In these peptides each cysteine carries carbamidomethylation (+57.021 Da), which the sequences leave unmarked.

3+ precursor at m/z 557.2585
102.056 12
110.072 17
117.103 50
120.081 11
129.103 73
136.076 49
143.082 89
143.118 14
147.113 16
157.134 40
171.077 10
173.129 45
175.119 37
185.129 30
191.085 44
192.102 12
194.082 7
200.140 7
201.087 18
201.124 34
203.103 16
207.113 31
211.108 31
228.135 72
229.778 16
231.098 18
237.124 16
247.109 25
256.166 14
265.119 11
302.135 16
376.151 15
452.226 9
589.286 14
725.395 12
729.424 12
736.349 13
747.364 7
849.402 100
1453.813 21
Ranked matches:
#1 VQYTEAEPYHNYR (strong, 90%)
PTMs: none | Chemical formula: C75H104N20O24 | Intensity explained: 33% | Bonds covered: 5 of 12 | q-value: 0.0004 | Taxon: Mus musculus | Measured neutral mass: 1668.754 Da
Fragment ions:
175.119 → y1
452.226 → y3
589.286 → y4
849.402 → y6
228.135 → b2
211.108 → b2-NH3
200.140 → a2
302.135 → int(TEA)
102.056 → E immonium
110.072 → H immonium
136.076 → Y immonium

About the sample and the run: Sample species: Mus musculus. For digestion, trypsin was used. MS instrument: Q Exactive HF. Charge deconvolution was applied to those fragments whose charge was readable.